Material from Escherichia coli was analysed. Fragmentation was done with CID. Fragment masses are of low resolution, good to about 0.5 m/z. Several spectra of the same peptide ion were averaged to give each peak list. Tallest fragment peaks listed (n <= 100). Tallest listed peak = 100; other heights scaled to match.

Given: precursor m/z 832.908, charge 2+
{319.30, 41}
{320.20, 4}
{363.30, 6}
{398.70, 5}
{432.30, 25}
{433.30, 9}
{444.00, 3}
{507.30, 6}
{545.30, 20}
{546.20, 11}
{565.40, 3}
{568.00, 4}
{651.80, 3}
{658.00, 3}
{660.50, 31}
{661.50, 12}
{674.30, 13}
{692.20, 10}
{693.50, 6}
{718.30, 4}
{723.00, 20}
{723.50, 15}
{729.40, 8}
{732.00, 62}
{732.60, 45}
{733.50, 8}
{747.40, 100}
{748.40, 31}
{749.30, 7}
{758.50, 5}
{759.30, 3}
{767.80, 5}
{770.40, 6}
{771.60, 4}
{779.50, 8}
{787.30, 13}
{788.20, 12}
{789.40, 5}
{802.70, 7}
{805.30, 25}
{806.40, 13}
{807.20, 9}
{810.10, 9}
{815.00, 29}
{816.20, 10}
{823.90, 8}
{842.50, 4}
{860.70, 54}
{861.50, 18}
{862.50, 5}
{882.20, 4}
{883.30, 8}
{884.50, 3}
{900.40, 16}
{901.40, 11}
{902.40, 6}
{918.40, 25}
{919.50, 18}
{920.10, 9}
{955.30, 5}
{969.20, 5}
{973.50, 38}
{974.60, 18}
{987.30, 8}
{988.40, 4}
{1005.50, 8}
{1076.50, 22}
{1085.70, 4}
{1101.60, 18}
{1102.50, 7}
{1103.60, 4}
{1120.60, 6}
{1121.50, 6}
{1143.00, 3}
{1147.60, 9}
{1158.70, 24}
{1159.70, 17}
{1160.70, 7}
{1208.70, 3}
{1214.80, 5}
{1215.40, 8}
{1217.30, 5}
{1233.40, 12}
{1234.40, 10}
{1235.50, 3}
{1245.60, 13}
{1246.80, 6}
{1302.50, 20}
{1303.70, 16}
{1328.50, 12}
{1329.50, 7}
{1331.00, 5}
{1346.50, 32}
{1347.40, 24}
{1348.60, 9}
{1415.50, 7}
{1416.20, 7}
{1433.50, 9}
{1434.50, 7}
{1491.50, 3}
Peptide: MAC(cam)GSGQLLSDLLSGR (firm, 99%)
Matched intensity: 65%
From protein: D-amino acid dehydrogenase (dadA, P0A6J5)
Protein positions: 386-401
Marked peaks:
mz,ion
747.40,y(7)
732.00,y(14) 2+
860.70,y(8)
319.30,y(3)
973.50,y(9)
1346.50,b(13)
748.40,y(7) 13C
660.50,y(6)
432.30,y(4)
918.40,b(9)
805.30,b(8)
1158.70,y(11)
1347.40,b(13) 13C
1302.50,y(13)
545.30,y(5)
1101.60,y(10)
974.60,y(9) 13C
919.50,b(9) 13C
1159.70,y(11) 13C
900.40,b(9)-H2O
1303.70,y(13) 13C
1245.60,y(12)
787.30,b(8)-H2O
806.40,b(8) 13C
674.30,b(7)-H2O
661.50,y(6) 13C
1328.50,b(13)-H2O
1233.40,b(12)
1234.40,b(12) 13C
692.20,b(7)
433.30,y(4) 13C
1433.50,b(14)
1005.50,b(10)
987.30,b(10)-H2O
823.90,precursor-H2O 2+
1215.40,b(12)-H2O
729.40,y(7)-H2O
1434.50,b(14) 13C
1415.50,b(14)-H2O
507.30,b(5)
1120.60,b(11)
842.50,y(8)-H2O
651.80,y(13) 2+